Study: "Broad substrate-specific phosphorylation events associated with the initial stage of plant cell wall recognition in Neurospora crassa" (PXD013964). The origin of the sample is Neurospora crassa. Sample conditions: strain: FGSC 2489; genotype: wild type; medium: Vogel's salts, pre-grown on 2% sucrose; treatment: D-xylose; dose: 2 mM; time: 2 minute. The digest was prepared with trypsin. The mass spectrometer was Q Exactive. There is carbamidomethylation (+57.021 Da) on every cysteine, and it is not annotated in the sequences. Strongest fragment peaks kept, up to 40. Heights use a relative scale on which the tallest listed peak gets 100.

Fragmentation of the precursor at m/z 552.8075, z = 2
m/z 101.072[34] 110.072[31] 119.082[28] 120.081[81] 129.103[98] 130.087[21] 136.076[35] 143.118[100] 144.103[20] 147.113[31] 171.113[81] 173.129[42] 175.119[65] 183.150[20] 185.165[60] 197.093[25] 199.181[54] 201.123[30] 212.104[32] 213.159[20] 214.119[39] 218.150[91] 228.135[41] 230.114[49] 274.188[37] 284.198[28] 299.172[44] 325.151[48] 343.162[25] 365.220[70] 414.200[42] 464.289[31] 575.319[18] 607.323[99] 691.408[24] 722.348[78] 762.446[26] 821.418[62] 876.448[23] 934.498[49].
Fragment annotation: y1 +R = 175.119 | y2 +V = 274.188 | y5 +FGE = 607.323 | y6 +D = 722.348 | y7 +V = 821.418 | y8 +L = 934.498 | b2 +AV = 171.113 | b3 +L = 284.198 | a2 = 143.118 | immonium F = 120.081
Interpretation: AVLVDFGEVR (prob. 99%)
Cleavages seen: 6 of 9; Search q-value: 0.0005; Species: Neurospora crassa; Neutral mass: 1103.600 Da; Residues the ladder does not order: A1-V2, F6-E8